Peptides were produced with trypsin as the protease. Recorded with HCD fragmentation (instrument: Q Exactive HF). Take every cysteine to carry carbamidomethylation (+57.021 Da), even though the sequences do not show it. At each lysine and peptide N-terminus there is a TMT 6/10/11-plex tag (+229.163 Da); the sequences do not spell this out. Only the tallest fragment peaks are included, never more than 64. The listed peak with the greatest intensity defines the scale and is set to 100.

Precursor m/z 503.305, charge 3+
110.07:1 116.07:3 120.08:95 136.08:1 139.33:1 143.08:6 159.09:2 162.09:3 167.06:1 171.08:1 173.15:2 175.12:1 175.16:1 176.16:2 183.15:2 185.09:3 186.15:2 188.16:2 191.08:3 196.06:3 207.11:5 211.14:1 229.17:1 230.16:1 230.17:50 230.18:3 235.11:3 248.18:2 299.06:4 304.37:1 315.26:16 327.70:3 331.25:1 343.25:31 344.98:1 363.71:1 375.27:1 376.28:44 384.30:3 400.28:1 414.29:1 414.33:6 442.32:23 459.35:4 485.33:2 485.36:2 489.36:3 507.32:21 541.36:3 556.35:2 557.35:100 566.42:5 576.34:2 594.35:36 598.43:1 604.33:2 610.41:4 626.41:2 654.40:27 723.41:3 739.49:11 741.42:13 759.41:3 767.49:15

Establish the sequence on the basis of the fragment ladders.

For precursor m/z 503.305 and charge 3+: neutral mass 1506.893 Da.

The y series goes from the C-terminus, and its starting value is water plus a proton (19.018):
y1 376.28: +357.26 = K(+229.16)
y2 507.32: +131.04 = M
y3 594.35: +87.03 = S
y4 741.42: +147.07 = F
From the final y ion to the whole peptide (MH+): 766.48 = an open gap

With a proton (1.007) as the starting point, the b ladder from the N-terminus reads:
b1 343.25: +342.24 = L/I with the terminal +229.16
b2 442.32: +99.07 = V
b3 557.35: +115.03 = D
b4 654.40: +97.05 = P
b5 767.49: +113.09 = L/I

The peptide assignment is LVDPLFSMK, for which the calculated mass is 1506.889 Da. Note that the steps do not separate L from I.

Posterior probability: 99%
Fragment annotation: 120.08 immonium F; 183.15 int(PL-CO); 207.11 int(FS-CO); 211.14 int(PL); 230.17 tag ion; 235.11 int(FS); 315.26 a1; 343.25 b1; 376.28 y1; 414.33 a2; 442.32 b2; 507.32 y2; 557.35 b3; 576.34 y3-H2O; 594.35 y3; 626.41 a4; 654.40 b4; 723.41 y4-H2O; 739.49 a5; 741.42 y4; 767.49 b5